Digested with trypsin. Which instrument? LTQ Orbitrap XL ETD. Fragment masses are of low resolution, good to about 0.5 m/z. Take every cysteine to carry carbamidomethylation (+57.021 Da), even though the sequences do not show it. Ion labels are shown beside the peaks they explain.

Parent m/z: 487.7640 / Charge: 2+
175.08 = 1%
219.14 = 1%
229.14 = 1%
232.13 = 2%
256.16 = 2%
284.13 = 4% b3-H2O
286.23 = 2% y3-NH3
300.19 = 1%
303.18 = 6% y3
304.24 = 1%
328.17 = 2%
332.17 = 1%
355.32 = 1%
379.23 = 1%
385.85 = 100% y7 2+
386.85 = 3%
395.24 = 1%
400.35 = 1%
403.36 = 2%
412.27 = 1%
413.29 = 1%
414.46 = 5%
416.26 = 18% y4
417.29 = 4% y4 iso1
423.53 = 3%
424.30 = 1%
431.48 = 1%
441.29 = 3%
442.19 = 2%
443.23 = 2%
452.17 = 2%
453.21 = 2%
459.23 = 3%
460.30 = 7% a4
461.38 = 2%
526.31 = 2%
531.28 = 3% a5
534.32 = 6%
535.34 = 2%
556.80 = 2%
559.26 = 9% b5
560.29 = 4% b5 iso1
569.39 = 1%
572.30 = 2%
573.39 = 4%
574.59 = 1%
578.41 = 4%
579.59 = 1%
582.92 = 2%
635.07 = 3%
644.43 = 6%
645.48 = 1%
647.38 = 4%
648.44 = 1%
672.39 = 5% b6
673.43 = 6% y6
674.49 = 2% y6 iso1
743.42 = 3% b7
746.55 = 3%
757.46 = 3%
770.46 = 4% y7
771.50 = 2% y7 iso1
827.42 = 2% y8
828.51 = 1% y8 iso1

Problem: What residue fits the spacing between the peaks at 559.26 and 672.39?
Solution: Difference 113.13, in line with leucine or isoleucine (L/I) (residue mass 113.08).

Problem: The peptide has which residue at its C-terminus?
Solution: The residue is arginine (R).

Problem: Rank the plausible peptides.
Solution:
- FGPWAIAGR, 0.99

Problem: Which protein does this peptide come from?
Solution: Saccharopine dehydrogenase NADP binding domain-containing protein (C4B63_30g133, A0A2V2VBC1), residues 32 to 40.

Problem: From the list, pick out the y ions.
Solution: y3, y4, y6, y7 and y8.